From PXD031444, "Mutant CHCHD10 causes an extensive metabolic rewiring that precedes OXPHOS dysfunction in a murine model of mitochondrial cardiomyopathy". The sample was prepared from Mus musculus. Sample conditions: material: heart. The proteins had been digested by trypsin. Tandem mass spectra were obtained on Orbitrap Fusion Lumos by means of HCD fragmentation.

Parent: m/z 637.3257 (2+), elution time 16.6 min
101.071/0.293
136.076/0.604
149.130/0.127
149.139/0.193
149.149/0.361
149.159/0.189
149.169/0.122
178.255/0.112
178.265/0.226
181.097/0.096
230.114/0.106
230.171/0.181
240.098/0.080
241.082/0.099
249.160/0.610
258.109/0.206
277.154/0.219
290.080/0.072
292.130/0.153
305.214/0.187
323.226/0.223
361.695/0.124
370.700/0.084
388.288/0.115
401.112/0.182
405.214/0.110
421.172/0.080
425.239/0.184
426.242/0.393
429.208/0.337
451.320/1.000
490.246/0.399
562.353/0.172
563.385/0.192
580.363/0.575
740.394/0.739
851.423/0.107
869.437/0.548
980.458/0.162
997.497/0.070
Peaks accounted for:
m/z 451.320: y1
m/z 740.394: y3
m/z 249.160: a2
m/z 136.076: imm Y
m/z 580.363: y2
m/z 869.437: y4
m/z 490.246: y5-H2O^2
m/z 101.071: imm Q
m/z 277.154: b2
m/z 258.109: QE internal
m/z 305.214: tag ion
m/z 562.353: y2-H2O
m/z 292.130: YQ internal
m/z 405.214: b3
m/z 851.423: y4-H2O
m/z 230.114: QE-CO internal
m/z 421.172: YQE internal
m/z 240.098: QE-H2O internal
m/z 290.080: EC[+57.0215] internal
m/z 997.497: y5
Peptide candidates:
1) LYQEC[+57.0215]EK[+304.2071]: 99%
Mods: carbamidomethylation on C5 and a TMTpro tag on K7; Chemical formula: C49[13C]7H89N11[15N]2O18S; Calculated monoisotopic mass: 1272.6345 Da; Precursor mass error: +1.9 ppm; Share of listed intensity explained: 63%; Cleavages seen: 5 of 6; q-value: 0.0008; Measured neutral mass: 1272.637 Da